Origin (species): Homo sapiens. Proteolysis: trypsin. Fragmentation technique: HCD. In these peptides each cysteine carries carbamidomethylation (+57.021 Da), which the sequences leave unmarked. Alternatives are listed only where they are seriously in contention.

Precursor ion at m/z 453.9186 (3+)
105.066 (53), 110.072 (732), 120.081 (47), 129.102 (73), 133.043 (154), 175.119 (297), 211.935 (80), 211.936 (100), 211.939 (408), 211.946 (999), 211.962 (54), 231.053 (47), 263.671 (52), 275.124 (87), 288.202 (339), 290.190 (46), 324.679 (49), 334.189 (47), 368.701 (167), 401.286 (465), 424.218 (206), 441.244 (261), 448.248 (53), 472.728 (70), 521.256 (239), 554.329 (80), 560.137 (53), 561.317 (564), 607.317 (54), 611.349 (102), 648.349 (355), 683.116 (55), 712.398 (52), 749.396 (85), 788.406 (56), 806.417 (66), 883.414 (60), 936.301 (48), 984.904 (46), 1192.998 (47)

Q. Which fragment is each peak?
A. 105.07 -> b2-NH3(2+) | 133.04 -> immonium C(cam) | 175.12 -> y1 | 288.20 -> y2 | 324.68 -> y5(2+) | 401.29 -> y3 | 424.22 -> b4-NH3 | 441.24 -> b4 | 554.33 -> b5 | 561.32 -> y4 | 607.32 -> y11-H2O(2+) | 611.35 -> b6 | 648.35 -> y5 | 712.40 -> b7 | 749.40 -> y6 | 788.41 -> y7-H2O | 806.42 -> y7

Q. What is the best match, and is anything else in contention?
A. KPTNLGTSCLLR
Chance of being right: 0.99

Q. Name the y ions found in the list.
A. y1, y2, y3, y4, y5, y6 and y7.

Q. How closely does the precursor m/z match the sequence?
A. We calculate m/z 453.9186, so the error is 0.0 ppm.